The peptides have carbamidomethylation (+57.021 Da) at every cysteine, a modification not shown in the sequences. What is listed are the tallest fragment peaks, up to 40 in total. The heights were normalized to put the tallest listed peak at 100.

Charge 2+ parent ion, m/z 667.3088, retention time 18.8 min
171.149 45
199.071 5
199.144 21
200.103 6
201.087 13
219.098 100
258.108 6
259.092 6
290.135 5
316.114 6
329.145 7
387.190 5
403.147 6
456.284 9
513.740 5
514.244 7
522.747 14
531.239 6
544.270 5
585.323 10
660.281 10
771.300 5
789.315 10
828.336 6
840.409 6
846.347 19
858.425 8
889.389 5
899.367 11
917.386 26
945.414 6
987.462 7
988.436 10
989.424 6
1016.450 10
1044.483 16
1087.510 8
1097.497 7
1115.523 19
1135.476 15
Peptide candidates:
  VVKEEGSEEGAAE (confidence 0.99)
Modifications: none
Chemical formula: C54H88N14O25
Error: -1.1 ppm
Share of listed intensity explained: 68%
Cleavages seen: 7 of 12
From protein: Large ribosomal subunit protein bL25 (rplY, Q9HVC4)
Protein positions: 192-204
Protein's organism: Pseudomonas aeruginosa
Neutral mass: 1332.603 Da
Explained peaks: 219.098 (y2), 171.149 (a2), 199.144 (b2), 1115.523 (b11), 1044.483 (b10), 1135.476 (y11), 522.747 (b10²⁺), 201.087 (y2-H2O), 585.323 (b5), 456.284 (b4), 858.425 (b8), 987.462 (b9), 329.145 (y4-H2O), 514.244 (b10-H2O²⁺+i), 200.103 (internal-GAA), 403.147 (internal-EEGS), 316.114 (internal-EEG), 258.108 (internal-EGA), 259.092 (internal-EE), 840.409 (b8-H2O), 513.740 (b10-H2O²⁺), 387.190 (internal-KEE), 290.135 (y3)

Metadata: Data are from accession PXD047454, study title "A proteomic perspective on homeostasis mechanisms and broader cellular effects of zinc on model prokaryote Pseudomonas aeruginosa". The biological source of the sample is Pseudomonas aeruginosa PAO1. The sample: material: cells; medium: M9 minimal medium; time: 16 h (mid-log phase). Peptides were generated by digestion with trypsin. Analysis was carried out on Q Exactive.